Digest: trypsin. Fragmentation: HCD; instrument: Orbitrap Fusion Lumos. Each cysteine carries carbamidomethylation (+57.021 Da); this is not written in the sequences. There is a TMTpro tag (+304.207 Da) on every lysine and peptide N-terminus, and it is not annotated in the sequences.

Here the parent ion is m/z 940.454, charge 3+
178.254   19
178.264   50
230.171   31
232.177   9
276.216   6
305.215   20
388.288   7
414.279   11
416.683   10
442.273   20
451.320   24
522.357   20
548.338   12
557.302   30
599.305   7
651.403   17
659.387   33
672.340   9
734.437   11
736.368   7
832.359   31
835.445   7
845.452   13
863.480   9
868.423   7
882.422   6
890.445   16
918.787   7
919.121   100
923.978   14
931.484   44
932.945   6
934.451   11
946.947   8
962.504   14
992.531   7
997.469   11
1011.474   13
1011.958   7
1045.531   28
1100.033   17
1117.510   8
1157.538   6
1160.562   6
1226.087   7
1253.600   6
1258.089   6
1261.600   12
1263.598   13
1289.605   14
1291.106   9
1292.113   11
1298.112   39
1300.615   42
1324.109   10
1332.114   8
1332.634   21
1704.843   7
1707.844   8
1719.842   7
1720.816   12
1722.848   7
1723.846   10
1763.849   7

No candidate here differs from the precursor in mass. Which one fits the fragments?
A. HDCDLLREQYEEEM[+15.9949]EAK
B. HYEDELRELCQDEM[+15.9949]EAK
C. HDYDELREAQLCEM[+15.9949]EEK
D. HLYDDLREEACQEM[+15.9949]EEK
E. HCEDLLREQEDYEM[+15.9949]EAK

It is A, HDCDLLREQYEEEM[+15.9949]EAK. Matching the b and y ions to the spectrum gives 13 for A, 6 for B, 3 for C, 2 for D and 6 for E.

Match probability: 99%
Fragment annotation: 451.320 y1+ +K, 522.357 y2+ +A, 651.403 y3+ +E, 442.273 b1+ +H, 557.302 b2+ +D, 832.359 b4+ +CD, 416.683 b4++, 672.340 b8++, 736.368 b9++ +Q, 1763.849 b11+ +YE, 882.422 b11++, 946.947 b12++ +E, 1011.474 b13++ +E, 734.437 y4-CH4SO+, 863.480 y5-CH4SO+, 599.305 b7-NH3++, 414.279 a1+, 919.121 prec-CH4SO+++, 934.451 prec-H2O+++, 305.215 cleaved tag